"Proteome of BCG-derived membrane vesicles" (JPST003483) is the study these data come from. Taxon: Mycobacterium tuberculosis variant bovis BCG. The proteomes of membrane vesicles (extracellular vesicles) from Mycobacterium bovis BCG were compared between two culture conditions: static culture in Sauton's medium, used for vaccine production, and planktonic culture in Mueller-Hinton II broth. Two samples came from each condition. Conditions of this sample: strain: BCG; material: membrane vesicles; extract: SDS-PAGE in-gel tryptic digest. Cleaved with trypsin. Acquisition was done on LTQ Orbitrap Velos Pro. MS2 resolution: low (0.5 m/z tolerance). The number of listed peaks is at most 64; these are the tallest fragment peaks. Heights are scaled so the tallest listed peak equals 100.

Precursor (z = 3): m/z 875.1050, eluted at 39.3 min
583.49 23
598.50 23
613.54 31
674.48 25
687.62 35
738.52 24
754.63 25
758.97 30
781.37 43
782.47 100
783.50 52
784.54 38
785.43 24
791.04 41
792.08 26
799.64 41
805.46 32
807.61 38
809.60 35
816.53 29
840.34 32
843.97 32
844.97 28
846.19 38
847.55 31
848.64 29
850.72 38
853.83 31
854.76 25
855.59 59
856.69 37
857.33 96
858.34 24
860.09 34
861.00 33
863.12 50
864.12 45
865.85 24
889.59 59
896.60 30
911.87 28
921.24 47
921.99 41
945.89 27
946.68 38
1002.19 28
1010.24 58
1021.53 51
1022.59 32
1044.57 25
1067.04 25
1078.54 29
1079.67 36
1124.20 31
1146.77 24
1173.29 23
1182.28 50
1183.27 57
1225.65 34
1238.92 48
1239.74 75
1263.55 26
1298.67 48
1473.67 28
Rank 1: FFDNRDLLGFVDGTENPSGPIAIK as its M+1 isotope
Conf.: 40%
Could also be: FFDN[+0.9840]RDLLGFVDGTENPSGPIAIK, probability 25%; FFDNRDLLGFVDGTEN[+0.9840]PSGPIAIK, probability 5%
Assignments (first sequence): y6 (598.50), y8 (782.47), y9 (896.60), y13 (1298.67), y21(3+) (738.52), b8 (1021.53), b9 (1078.54), b10 (1225.65), b10(2+) (613.54), b14(2+) (799.64), b16(2+) (921.24), b21(2+) (1146.77), b22(2+) (1182.28), y12-18(2+) (583.49), b16-18(2+) (911.87), b22-18(2+) (1173.29), y8 M+1 (783.50), b8 M+1 (1022.59)